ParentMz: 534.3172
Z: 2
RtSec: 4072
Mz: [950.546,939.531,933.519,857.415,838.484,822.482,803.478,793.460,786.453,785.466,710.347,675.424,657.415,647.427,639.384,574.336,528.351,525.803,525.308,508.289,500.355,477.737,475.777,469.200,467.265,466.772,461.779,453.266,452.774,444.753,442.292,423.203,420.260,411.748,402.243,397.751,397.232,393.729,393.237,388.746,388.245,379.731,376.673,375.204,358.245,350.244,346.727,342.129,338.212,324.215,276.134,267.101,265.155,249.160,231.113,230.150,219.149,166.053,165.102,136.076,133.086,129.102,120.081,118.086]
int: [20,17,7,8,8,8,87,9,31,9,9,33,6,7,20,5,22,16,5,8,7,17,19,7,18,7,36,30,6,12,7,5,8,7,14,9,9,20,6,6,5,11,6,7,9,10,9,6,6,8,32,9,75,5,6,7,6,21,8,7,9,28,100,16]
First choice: KTKGIFQFV
How sure: 0.99
Other candidates: none
Mass error: +2.2 ppm; Bonds covered: 7 of 8; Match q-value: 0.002
Peak labels:
120.08  F immonium
803.48  b7
265.16  y2
675.42  b6
276.13  internal FQ
786.45  b7-17
528.35  b5
393.73  b7-17^2
950.55  b8
475.78  b8^2
467.27  b8-17^2
939.53  y8
118.09  y1
525.80  precursor-17^2
402.24  b7^2
785.47  b7-18
358.25  b3
838.48  y7
230.15  b2
647.43  a6
466.77  b8-18^2
375.20  y3-18
500.36  a5
933.52  b8-17
338.21  b6^2
657.42  b6-18
393.24  b7-18^2
423.20  internal FQF
525.31  precursor-18^2

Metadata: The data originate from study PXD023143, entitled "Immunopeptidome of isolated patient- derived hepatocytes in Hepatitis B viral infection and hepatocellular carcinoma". Sample from Homo sapiens. Conditions of this sample: extract: HLA-I bound peptides (immunoprecipitation). Was there a digestion step? No, the peptides were measured without protease treatment. For these measurements the instrument was Orbitrap Fusion Lumos and fragmentation was done by HCD.